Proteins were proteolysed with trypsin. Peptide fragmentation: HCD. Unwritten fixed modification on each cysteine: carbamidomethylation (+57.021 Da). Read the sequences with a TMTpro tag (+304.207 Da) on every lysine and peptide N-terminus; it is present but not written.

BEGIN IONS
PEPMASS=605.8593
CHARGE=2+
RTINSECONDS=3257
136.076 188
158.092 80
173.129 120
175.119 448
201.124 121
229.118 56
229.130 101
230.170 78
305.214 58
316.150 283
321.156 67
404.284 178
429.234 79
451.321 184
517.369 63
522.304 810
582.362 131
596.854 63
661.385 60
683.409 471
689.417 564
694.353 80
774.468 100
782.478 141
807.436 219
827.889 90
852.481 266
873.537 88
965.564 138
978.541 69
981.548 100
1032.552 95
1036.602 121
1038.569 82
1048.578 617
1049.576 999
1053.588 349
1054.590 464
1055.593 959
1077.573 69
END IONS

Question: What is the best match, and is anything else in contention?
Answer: {"VIGDYLAR": "confident, 99%"}

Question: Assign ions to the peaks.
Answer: 522.304 (y4), 689.417 (b4), 175.119 (y1), 852.481 (b5), 807.436 (y7), 136.076 (immonium Y), 404.284 (b1), 965.564 (b6), 1036.602 (b7), 229.130 (y2-NH3), 694.353 (y6), 158.092 (y1-NH3), 596.854 (p-H2O++), 517.369 (b2), 305.214 (whole tag)